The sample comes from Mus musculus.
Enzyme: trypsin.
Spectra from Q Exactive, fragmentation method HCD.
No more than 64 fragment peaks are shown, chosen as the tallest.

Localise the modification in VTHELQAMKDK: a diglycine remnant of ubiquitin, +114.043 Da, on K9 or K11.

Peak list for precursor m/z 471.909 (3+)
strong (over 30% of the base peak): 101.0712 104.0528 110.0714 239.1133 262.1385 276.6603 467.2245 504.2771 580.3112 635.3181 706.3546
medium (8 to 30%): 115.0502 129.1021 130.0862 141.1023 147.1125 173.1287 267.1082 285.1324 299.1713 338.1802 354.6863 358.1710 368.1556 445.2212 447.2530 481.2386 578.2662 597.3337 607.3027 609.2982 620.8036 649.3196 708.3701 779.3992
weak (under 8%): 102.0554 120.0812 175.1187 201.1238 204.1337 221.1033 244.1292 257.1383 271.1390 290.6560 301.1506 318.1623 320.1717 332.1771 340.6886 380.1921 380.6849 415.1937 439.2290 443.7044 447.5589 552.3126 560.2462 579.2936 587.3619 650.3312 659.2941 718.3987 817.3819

Take y1 at 147.1125 and y2 at 262.1385: this evidence fits K9 and not K11. K9 is the site: VTHELQAMK[GG]DK.

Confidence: 99%
Identified fragments:
101.07	immonium Q
102.06	immonium E
104.05	immonium M
110.07	immonium H
129.10	y1-H2O
130.09	y1-NH3
147.11	y1
173.13	a2
201.12	b2
221.10	int(TH-H2O)
239.11	int(TH)
244.13	y2-H2O
262.14	y2
267.11	int(HE)
290.66	b5++
318.16	y4++
320.17	b3-H2O
338.18	b3
354.69	b6++
358.17	int(K[GG]D)
368.16	int(THE)
380.19	int(HEL)
439.23	a4
445.22	int(AMK[GG])
467.22	b4
481.24	int(THEL)
504.28	y3
552.31	a5
560.25	int(AMK[GG]D)
580.31	b5
607.30	y9++
635.32	y4
649.32	y10-NH3++
706.35	y5
708.37	b6
779.40	b7
817.38	y6-NH3